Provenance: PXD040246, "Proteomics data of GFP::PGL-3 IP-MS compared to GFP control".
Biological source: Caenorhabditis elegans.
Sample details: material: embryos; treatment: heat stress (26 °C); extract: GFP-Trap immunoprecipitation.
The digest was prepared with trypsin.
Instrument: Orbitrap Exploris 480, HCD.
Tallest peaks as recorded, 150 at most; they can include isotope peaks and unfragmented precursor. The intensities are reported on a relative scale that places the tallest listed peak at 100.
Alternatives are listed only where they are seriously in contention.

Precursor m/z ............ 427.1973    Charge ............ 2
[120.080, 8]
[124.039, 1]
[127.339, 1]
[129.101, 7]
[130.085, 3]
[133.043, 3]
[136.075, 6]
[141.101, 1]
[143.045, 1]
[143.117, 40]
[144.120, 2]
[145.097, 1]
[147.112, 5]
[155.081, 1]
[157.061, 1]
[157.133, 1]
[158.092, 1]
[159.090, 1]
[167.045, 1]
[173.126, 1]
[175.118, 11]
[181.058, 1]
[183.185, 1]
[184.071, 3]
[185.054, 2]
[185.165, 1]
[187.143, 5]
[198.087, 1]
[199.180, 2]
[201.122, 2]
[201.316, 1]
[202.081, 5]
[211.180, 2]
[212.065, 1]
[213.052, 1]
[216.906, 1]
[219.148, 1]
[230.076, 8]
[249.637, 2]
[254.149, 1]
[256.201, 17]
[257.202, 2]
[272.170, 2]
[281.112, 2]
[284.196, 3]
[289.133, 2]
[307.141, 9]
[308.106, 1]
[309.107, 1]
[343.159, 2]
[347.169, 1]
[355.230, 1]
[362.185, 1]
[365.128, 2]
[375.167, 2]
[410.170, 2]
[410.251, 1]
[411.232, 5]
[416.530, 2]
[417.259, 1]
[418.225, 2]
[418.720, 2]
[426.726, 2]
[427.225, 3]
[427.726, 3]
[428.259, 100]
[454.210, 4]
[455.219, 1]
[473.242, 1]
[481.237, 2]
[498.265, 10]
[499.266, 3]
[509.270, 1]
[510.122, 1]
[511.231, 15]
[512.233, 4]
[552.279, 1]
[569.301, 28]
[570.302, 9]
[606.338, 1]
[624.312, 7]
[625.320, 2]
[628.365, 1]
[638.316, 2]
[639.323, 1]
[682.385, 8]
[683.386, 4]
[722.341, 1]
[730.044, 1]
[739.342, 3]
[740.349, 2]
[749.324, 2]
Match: NDLGFC(cam)K
Confidence: near certain
Chemical formula: C36H56N10O12S
Calculated monoisotopic mass: 852.3800 Da
Error: +0.1 ppm
Matched intensity: 22%
Bond coverage: 6 of 6
Protein: LUC7 related splicing factor homolog (CELE_Y119D3B.12, H2L0S8)
Protein's organism: Caenorhabditis elegans
Order taken from the database: none
Explained peaks: {"511.231": "y4", "307.141": "y2", "230.076": "b2", "120.080": "Imm-F", "129.101": "y1-H2O", "624.312": "y5", "202.081": "a2", "147.112": "y1", "512.233": "y4 M+1", "454.210": "y3", "133.043": "Imm-C(cam)", "130.085": "y1-NH3", "739.342": "y6", "625.320": "y5 M+1", "343.159": "b3", "365.128": "internal-GFC(cam)", "289.133": "y2-H2O", "740.349": "y6 M+1", "213.052": "b2-NH3", "212.065": "b2-H2O"}